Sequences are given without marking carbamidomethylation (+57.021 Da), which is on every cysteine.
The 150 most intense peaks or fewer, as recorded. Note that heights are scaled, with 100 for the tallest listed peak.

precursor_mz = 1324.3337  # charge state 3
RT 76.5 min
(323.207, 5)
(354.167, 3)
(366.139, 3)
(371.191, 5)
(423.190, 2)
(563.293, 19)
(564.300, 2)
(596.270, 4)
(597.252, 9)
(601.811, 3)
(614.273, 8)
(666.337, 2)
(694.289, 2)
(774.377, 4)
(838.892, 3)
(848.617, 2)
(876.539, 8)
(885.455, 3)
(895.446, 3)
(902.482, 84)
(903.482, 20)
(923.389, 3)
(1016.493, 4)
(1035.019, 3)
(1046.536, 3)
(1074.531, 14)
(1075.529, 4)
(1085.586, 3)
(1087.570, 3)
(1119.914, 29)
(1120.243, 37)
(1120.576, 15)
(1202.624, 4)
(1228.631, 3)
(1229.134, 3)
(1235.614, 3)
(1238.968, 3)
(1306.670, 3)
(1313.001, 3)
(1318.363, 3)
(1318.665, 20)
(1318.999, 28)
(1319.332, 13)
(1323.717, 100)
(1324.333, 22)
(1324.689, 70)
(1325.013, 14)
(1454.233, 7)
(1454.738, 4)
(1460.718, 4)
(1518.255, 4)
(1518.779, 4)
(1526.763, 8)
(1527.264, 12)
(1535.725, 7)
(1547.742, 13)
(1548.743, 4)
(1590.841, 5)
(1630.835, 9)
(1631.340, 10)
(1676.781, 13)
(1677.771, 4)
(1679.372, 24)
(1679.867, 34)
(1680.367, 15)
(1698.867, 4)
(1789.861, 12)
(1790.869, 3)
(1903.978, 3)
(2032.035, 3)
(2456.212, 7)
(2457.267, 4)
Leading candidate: QELNEPPKQSTSFLVLQEILESEEKGDPNKPSGFR, very high
Precursor error: -4.2 ppm; Intensity explained: 58%; Bonds covered: 17 of 34; From protein: PDZ and LIM domain protein 1 (PDLIM1, O00151); Location: 204-238; Residues whose order the peaks leave open: Q1-L3, N4-E5, P7-K8, S10-V15, L16-Q17, G26-D27, P28-K30, P31-R35
Identified fragments:
323.207: internal-PPK
354.167: b3-NH3
371.191: b3
563.293: y5
564.300: y5 iso1
596.270: b5-H2O
597.252: b5-NH3
601.811: y11^2
614.273: b5
666.337: y12^2
774.377: y14^2
838.892: y15^2
885.455: y8-NH3
895.446: y16^2
902.482: y8
903.482: y8 iso1
1016.493: y18^2
1035.019: b18^2
1046.536: b9-H2O
1074.531: y10
1075.529: y10 iso1
1202.624: y11
1318.665: parent-NH3^3
1318.999: parent-NH3^3 iso1
1319.332: parent-NH3^3 iso2
1324.333: parent^3
1454.233: y26^2
1454.738: y26^2 iso1
1460.718: y13
1518.255: y27^2
1526.763: b27-NH3^2
1527.264: b27-NH3^2 iso1
1547.742: y14
1548.743: y14 iso1
1630.835: y29^2
1631.340: y29^2 iso1
1676.781: y15
1677.771: y15 iso1
1679.372: y30^2
1679.867: y30^2 iso1
1680.367: y30^2 iso2
1698.867: b15
1789.861: y16
1790.869: y16 iso1

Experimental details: Species: Homo sapiens. Recorded for this sample: clinical group: rheumatoid arthritis; material: CD56+ NK cells; treatment: tocilizumab; time: 4 months; method: LC-MS/MS Q Exactive. Proteins were proteolysed with trypsin. The experiment used HCD for fragmentation.